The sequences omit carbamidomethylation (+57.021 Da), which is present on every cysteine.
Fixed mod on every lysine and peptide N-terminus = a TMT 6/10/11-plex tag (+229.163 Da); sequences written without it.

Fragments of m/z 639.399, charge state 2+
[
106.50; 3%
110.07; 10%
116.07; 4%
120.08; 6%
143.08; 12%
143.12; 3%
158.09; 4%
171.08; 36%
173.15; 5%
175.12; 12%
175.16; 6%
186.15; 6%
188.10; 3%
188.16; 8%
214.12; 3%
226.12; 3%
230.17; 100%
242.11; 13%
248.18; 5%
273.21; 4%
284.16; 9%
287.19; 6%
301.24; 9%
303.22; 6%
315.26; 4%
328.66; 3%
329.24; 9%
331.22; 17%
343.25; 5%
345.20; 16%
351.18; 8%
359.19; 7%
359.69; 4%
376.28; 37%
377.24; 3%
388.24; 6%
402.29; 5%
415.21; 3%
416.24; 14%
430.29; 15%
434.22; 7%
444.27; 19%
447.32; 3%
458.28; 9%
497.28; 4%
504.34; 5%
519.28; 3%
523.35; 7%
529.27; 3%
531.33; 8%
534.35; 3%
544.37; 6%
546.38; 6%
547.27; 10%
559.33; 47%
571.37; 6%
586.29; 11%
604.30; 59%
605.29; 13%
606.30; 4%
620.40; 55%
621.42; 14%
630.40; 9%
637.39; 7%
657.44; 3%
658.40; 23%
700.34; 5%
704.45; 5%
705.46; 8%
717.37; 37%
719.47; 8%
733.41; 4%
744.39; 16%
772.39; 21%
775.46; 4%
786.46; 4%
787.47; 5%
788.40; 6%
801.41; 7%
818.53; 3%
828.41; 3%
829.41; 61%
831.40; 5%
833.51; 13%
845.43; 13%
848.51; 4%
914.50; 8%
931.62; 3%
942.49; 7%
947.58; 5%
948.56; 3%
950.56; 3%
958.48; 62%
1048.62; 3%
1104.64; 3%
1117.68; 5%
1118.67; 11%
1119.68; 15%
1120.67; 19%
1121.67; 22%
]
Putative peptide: TVEVPFK
Confidence: near certain
PTMs: only the fixed ones; Elemental formula: C55[13C]8H102N10[15N]2O15; Monoisotopic mass: 1276.7797 Da; Matched intensity: 30%; Cleavages seen: 6 of 6; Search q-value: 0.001; Protein's organism: Homo sapiens; Measured neutral mass: 1276.783 Da
Annotation: 376.28 (y1) | 523.35 (y2) | 620.40 (y3) | 719.47 (y4) | 848.51 (y5) | 947.58 (y6) | 331.22 (b1) | 430.29 (b2) | 559.33 (b3) | 658.40 (b4) | 303.22 (a1) | 402.29 (a2) | 531.33 (a3) | 630.40 (a4) | 120.08 (Imm-F) | 230.17 (intact tag)

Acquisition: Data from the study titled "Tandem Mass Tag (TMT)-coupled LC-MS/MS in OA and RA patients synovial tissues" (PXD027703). Sample from Homo sapiens. Recorded for this sample: run type: fraction series; material: synovial tissue; mixed groups: rheumatoid arthritis pools and osteoarthritis pools; extract: high pH reversed-phase peptide fraction. Enzyme used for proteolysis: trypsin. Fragmentation was carried out by HCD, with Q Exactive as the instrument.